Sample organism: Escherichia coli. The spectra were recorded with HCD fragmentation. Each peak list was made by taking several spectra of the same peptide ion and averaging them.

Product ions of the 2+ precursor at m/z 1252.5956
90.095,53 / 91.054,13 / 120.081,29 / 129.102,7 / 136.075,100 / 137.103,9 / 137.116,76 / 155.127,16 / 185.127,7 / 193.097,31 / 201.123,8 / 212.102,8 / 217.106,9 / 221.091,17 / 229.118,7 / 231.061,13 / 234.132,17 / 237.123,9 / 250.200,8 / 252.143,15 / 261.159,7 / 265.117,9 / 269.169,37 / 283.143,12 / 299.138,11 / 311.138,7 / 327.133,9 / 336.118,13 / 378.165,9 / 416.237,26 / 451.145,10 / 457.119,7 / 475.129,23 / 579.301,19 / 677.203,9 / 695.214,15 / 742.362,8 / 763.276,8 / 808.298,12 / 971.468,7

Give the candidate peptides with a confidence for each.
1. GYDDEDILK[Label:13C(6)15N(2)]YVDVGATYYFNK[Label:13C(6)15N(2)]	99%

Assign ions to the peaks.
{"120.08": "immonium F", "136.08": "immonium Y", "137.12": "y(1)-H2O", "155.13": "y(1)", "193.10": "a(2)", "201.12": "internal DI-CO", "221.09": "b(2)", "229.12": "internal DI", "231.06": "internal DD", "237.12": "internal TY-CO", "250.20": "internal LK[Label:13C(6)15N(2)]", "252.14": "y(2)-NH3", "265.12": "internal TY", "269.17": "y(2)", "283.14": "internal YF-CO", "299.14": "internal YY-CO", "311.14": "internal YF", "327.13": "internal YY", "336.12": "b(3)", "378.17": "internal YVD", "416.24": "y(3)", "451.15": "b(4)", "475.13": "internal DDED", "579.30": "y(4)", "677.20": "b(6)-H2O", "695.21": "b(6)", "742.36": "y(5)", "808.30": "b(7)", "971.47": "y(8)"}

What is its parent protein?
Outer membrane porin C (ompC, P06996), residues 309 to 329.